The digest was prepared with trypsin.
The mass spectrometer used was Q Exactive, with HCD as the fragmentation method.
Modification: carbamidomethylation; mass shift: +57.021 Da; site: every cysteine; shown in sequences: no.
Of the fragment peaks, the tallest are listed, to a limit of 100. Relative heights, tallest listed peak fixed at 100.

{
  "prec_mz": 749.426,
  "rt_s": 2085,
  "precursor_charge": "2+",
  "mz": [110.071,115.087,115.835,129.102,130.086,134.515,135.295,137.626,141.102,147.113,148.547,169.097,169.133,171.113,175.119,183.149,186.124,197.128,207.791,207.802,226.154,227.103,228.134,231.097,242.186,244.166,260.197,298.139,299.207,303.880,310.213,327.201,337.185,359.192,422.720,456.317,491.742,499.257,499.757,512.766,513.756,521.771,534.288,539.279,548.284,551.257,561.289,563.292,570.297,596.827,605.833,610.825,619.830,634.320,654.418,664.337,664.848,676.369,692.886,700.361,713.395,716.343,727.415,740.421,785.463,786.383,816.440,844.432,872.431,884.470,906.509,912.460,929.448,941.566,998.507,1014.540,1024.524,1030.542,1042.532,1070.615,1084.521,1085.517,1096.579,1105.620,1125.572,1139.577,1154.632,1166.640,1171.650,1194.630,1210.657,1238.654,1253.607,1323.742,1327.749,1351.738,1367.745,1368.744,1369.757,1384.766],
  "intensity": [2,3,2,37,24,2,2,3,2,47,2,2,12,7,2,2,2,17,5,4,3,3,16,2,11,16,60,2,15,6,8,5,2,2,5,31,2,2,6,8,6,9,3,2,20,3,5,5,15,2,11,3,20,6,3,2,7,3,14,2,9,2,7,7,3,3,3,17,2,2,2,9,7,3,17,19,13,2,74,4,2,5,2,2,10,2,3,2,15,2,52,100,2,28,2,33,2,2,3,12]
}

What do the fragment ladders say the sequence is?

The precursor, m/z 749.426 with charge state 2+, has neutral mass 1496.837 Da.

Start at 19.018 (water plus a proton) and follow the y series from the C-terminus:
y1 147.113: +128.095 = K
y2 260.197: +113.084 = L/I
y4 456.317: +196.120 = a gap that may be P + V (this step gives no order)
y6 654.418: +198.101 = a gap that may be P + T (this step gives no order)
y7 785.463: +131.045 = M
y8 941.566: +156.103 = R
y10 1171.650: +230.084 = a gap that may be E + T (this step gives no order)
y? 1327.749: +156.099 = a gap that may be R, or G + V (this step gives no order)
y? 1384.766: +57.017 = G
The last y ion falls 113.08 short of MH+, which corresponds to L/I

b-ion series, N-terminus onward, starting at 1.007 (a proton):
b2 171.113: +170.106 = a gap that may be A + V, or G + L/I (this step gives no order)
b3 228.134: +57.021 = G
b4 327.201: +99.067 = V
b? 713.395: +386.194 = an unread stretch
b? 844.432: +131.037 = M
b? 1042.532: +198.100 = a gap that may be P + T (this step gives no order)
b? 1139.577: +97.045 = P
b? 1238.654: +99.077 = V
b? 1351.738: +113.084 = L/I
MH+ - H2O - last b ion: 128.10 = K

The steps fix LGGV<230.084>RM<198.100>PVLK, where a mass stands for residues that they leave open. L stands for leucine or isoleucine, which have the same mass.

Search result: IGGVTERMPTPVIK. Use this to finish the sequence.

- TE: calculated 230.090, observed 230.084
- PT: calculated 198.100, observed 198.100
Calculated mass 1496.838 Da; observed 1496.837 Da.

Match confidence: 99%
Interpreted peaks: y1 = 147.113, y2 = 260.197, y4 = 456.317, y6 = 654.418, y7 = 785.463, y8 = 941.566, y10 = 1171.650, y12 = 1327.749, y13 = 1384.766, y13++ = 692.886, b2 = 171.113, b3 = 228.134, b4 = 327.201, b7 = 713.395, b8 = 844.432, b8++ = 422.720, b10 = 1042.532, b10++ = 521.771, b11 = 1139.577, b11++ = 570.297, b12 = 1238.654, b12++ = 619.830, b13 = 1351.738, b13++ = 676.369, y1-H2O = 129.102, y1-NH3 = 130.086, y2-H2O = 242.186, y10-NH3 = 1154.632, y13-NH3 = 1367.745, b6-H2O = 539.279, b10-H2O = 1024.524, b10-H2O++ = 512.766, b11-H2O++ = 561.289, b12-H2O++ = 610.825, a4 = 299.207, a8 = 816.440, a10 = 1014.540, a12 = 1210.657, a13 = 1323.742, prec-H2O++ = 740.421, internal-PV-CO = 169.133, internal-PV = 197.128, internal-TE = 231.097, internal-PVI = 310.213, y13-NH3 isotope = 1368.744, y13-NH3 2nd isotope = 1369.757